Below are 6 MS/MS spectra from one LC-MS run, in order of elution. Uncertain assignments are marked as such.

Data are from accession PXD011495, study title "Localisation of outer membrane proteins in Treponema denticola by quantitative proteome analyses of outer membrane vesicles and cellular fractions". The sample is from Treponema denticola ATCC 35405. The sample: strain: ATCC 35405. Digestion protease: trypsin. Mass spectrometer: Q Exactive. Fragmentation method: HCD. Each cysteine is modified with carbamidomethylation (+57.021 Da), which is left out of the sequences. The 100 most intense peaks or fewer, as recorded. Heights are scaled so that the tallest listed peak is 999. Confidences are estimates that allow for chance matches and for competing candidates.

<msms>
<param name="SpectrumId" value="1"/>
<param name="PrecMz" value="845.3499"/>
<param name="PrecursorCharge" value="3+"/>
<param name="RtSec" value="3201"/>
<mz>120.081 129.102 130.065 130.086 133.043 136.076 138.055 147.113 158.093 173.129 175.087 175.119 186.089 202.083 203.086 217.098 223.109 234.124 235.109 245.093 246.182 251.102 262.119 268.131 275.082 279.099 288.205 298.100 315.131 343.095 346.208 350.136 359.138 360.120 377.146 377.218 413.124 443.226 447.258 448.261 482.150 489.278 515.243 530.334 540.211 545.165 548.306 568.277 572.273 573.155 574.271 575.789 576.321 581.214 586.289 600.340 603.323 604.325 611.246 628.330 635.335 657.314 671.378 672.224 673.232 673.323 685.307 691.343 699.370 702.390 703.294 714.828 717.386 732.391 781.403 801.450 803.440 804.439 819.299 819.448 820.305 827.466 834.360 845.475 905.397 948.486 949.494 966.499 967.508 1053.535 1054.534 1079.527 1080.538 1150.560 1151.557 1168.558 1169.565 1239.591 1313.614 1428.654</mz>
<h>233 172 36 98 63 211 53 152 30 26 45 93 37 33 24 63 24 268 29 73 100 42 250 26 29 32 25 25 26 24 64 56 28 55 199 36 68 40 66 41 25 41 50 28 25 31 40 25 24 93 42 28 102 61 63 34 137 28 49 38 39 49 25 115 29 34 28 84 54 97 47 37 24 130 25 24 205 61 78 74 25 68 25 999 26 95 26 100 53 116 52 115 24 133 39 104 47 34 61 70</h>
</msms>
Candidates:
1) DCHCVFCNSNADSYTVNNSIR as its M+1 isotope: high
Peak annotations: F immonium (120.081), C(cam) immonium (133.043), Y immonium (136.076), y1-NH3 (158.093), y1 (175.119), y2 (288.205), b3 (413.124), y4 (489.278), b4 (573.155), y5-NH3 (586.289), y5 (603.323), y5 M+1 (604.325), b5 (672.224), b5 M+1 (673.232), y6 (702.390), y7 (803.440), y7 M+1 (804.439), b6 (819.299), b6 M+1 (820.305), y8-H2O (948.486), y8-H2O M+1 (949.494), y8 (966.499), y8 M+1 (967.508), y9 (1053.535), y9 M+1 (1054.534), y10-H2O (1150.560), y10-H2O M+1 (1151.557), y10 (1168.558), y10 M+1 (1169.565), y11 (1239.591)

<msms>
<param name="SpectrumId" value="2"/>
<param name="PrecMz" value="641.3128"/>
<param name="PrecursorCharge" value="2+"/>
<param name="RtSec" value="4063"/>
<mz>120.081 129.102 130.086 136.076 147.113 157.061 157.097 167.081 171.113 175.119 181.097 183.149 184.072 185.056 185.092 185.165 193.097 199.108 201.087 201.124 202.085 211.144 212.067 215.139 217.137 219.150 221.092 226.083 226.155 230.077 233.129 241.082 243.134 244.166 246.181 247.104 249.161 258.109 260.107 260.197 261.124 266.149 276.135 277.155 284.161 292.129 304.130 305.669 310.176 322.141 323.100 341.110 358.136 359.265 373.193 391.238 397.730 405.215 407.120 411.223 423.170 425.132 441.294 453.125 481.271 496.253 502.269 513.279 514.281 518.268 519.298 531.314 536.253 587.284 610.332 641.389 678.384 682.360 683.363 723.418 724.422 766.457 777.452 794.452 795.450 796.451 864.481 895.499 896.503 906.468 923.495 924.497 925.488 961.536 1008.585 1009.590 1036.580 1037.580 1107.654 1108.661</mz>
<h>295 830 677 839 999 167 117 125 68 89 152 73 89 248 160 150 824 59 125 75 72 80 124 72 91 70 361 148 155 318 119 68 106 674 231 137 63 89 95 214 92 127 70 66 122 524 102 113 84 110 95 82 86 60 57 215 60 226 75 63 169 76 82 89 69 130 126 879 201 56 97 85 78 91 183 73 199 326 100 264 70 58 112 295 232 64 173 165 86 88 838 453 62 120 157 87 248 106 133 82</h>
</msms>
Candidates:
1) NN[+0.9840]QEIYQMIK: medium
2) N[+0.9840]NQEIYQMIK: very low
The doubt is over which residue is modified.
Peak annotations for the leading candidate: y1-H2O (129.102), y1-NH3 (130.086), Y immonium (136.076), y1 (147.113), a2 (202.085), b2-H2O (212.067), b2 (230.077), y2 (260.197), b3-NH3 (341.110), b3 (358.136), internal QMI (373.193), y3 (391.238), internal IYQ (405.215), internal YQM (423.170), y4-NH3 (502.269), y8-NH3++ (518.268), y4 (519.298), internal IYQM (536.253), y5 (682.360), y5 M+1 (683.363), y7-H2O (906.468)

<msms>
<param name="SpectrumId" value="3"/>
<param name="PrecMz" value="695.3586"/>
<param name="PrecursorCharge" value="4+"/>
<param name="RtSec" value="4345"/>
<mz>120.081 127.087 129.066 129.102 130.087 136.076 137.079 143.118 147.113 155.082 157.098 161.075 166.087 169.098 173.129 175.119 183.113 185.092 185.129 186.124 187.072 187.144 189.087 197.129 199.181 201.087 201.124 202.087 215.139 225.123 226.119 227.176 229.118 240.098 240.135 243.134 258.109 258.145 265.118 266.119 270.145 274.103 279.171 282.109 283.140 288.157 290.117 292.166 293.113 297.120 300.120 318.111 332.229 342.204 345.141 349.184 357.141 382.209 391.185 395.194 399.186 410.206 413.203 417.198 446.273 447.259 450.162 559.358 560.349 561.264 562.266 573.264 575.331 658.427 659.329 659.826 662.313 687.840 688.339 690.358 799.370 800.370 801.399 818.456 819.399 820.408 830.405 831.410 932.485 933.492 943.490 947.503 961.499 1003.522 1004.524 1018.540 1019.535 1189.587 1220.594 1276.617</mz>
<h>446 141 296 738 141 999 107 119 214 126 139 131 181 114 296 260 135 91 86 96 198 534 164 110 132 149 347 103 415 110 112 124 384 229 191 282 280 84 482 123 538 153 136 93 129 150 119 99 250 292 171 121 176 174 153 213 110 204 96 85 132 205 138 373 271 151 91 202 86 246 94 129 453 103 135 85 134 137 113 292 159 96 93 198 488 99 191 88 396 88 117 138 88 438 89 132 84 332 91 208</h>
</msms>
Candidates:
1) EQGLYKELVTLEGPSDAECVINGKK as its M+1 isotope: high
Peak annotations: y1-H2O (129.102), y1-NH3 (130.087), Y immonium (136.076), Y immonium M+1 (137.079), y1 (147.113), b2-H2O (240.098), b2 (258.109), internal SDA (274.103), internal PSD-H2O (282.109), b3-H2O (297.120), internal PSD (300.120), y3 (332.229), internal ELV (342.204), internal GPSD (357.141), b4-H2O (410.206), y4 (446.273), y5 (559.358), b5-H2O (573.264), y6 (658.427), y12++ (659.329), y12++ M+1 (659.826), y13++ (687.840), y13++ M+1 (688.339), y7 (818.456), b7-H2O (830.405), b7-H2O M+1 (831.410), b8-H2O (943.490), y8 (947.503), b8 (961.499), y9 (1018.540), y9 M+1 (1019.535), y11 (1220.594)

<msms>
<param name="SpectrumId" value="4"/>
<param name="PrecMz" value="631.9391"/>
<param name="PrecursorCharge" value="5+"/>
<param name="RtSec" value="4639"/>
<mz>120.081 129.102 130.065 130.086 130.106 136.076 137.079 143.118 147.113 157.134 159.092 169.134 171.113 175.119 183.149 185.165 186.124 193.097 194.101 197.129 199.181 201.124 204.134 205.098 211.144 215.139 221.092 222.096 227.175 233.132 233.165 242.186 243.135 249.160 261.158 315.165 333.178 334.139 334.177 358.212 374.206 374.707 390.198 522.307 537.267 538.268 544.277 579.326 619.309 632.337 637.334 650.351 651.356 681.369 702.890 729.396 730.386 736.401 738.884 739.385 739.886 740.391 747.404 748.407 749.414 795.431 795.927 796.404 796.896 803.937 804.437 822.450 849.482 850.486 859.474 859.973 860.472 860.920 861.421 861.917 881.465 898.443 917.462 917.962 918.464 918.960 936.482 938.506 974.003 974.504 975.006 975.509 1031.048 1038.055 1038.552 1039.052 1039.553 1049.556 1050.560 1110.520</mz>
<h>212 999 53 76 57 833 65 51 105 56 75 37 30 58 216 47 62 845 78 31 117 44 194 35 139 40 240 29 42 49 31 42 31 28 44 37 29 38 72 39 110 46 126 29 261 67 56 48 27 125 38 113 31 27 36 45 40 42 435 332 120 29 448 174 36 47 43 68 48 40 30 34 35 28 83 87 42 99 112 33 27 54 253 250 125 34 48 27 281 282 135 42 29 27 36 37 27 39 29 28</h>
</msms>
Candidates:
1) GYLLEDPIRPDRPLETWDLKPLFGEGK as its M+1 isotope: fairly high
Peak annotations: F immonium (120.081), y1-H2O (129.102), y1-NH3 (130.086), y1-H2O M+1 (130.106), Y immonium (136.076), Y immonium M+1 (137.079), y1 (147.113), W immonium (159.092), internal PI-CO (183.149), y2-H2O (186.124), a2 (193.097), a2 M+1 (194.101), internal LL-CO (199.181), y2 (204.134), internal FG (205.098), internal PI (211.144), internal LE-CO (215.139), b2 (221.092), b2 M+1 (222.096), internal LL (227.175), internal LF-CO (233.165), internal LK (242.186), internal LE (243.135), internal LF (261.158), y3-H2O (315.165), y3 (333.178), internal FGE (334.139), b3 (334.177), internal PLF (358.212), y7++ (374.206), y7++ M+1 (374.707), y4 (390.198), y5 (537.267), y5 M+1 (538.268), internal PLFGE (544.277), internal PIRPD (579.326), y6 (650.351), y6 M+1 (651.356), y7-H2O (729.396), y7 (747.404), y7 M+1 (748.407), y7 M+2 (749.414), y18++ (1049.556)

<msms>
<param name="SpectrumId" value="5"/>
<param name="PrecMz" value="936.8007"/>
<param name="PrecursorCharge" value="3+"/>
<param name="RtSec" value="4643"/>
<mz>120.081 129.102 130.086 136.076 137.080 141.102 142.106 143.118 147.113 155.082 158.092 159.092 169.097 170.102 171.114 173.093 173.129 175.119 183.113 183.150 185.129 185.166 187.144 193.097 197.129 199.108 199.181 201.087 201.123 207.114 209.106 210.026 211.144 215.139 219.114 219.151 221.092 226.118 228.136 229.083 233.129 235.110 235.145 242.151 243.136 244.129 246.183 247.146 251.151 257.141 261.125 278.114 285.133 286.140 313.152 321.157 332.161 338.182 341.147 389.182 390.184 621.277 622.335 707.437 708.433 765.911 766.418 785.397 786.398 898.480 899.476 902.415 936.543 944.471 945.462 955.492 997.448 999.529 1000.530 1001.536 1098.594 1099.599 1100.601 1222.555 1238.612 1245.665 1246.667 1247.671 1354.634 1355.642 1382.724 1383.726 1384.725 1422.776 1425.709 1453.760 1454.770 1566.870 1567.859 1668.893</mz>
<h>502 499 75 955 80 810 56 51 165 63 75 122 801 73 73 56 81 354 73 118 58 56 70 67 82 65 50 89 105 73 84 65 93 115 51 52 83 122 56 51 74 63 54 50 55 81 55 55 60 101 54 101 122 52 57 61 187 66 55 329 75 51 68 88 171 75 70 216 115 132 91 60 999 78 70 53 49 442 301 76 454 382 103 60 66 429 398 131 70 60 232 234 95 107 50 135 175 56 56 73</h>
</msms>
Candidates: unidentified

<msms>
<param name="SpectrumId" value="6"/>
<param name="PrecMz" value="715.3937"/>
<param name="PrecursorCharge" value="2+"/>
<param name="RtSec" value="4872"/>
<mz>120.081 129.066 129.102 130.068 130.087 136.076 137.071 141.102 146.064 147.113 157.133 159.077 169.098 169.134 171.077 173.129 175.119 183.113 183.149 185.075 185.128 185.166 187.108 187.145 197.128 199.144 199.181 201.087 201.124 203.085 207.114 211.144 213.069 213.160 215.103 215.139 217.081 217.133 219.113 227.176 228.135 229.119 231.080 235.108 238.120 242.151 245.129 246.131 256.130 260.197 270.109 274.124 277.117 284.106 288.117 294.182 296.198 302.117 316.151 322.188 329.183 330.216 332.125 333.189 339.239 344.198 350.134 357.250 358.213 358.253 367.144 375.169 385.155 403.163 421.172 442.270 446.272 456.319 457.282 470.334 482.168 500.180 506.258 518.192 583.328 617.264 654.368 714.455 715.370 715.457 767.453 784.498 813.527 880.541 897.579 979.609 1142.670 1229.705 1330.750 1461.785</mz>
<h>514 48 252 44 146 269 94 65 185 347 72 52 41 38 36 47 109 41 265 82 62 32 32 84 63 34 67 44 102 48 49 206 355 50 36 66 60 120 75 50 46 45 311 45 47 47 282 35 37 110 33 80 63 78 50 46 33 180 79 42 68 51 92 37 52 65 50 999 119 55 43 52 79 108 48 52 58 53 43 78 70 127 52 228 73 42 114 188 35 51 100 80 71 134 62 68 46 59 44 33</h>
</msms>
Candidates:
1) [+26.0157]-M[+15.9949]GATDVVPFIPIK: fairly high
Peak annotations: F immonium (120.081), internal GA (129.066), y1-H2O (129.102), y1-NH3 (130.087), a1 (146.064), y1 (147.113), internal VP-CO (169.134), internal IP-CO (183.149), internal DV-CO (187.108), internal VP (197.128), internal VV (199.144), a2 (203.085), internal IP (211.144), b2-H2O (213.069), internal DV (215.103), internal TD (217.081), internal PF-CO (217.133), b2 (231.080), b3-CH4SO (238.120), internal PF (245.129), internal PF M+1 (246.131), y2 (260.197), internal ATD-H2O (270.109), a3 (274.124), b3-H2O (284.106), internal ATD (288.117), internal VVP (296.198), b3 (302.117), internal TDV (316.151), y3-H2O (339.239), internal VPF (344.198), y3 (357.250), internal PFI (358.213), y3 M+1 (358.253), a4 (375.169), b4-H2O (385.155), b4 (403.163), internal VPFI (457.282), y4 (470.334), b5-H2O (500.180), b5 (518.192), b6 (617.264), y7 (813.527)